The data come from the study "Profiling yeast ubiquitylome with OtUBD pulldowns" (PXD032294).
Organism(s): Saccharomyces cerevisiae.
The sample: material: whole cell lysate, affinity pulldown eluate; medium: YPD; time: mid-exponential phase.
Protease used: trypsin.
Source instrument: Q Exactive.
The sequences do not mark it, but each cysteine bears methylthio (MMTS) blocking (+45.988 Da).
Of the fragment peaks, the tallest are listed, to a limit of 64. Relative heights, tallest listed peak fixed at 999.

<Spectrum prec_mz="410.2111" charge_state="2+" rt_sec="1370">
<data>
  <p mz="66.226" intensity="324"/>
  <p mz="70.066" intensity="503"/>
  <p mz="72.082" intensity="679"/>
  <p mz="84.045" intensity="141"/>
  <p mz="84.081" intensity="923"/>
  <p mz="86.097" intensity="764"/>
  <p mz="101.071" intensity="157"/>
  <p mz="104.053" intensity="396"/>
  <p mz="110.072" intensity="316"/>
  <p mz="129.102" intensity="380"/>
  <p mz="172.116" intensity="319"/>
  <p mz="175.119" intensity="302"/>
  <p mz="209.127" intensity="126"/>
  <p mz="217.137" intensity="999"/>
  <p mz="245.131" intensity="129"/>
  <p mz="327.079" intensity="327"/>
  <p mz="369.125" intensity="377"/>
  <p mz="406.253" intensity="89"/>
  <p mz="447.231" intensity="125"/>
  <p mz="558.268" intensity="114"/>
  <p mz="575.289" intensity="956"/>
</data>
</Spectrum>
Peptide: MIQNASR, 98%
Error: +0.9 ppm | Cleavages seen: 4 of 6 | Taxon: Saccharomyces cerevisiae | Neutral mass: 818.408 Da | Residues the ladder does not order: M1-I2, N4-A5
Peak annotations:
217.137: a2
575.289: y5
86.097: L/I immonium
104.053: M immonium
175.119: y1
101.071: Q immonium
84.045: Q-17 immonium
245.131: b2
447.231: y4
558.268: b5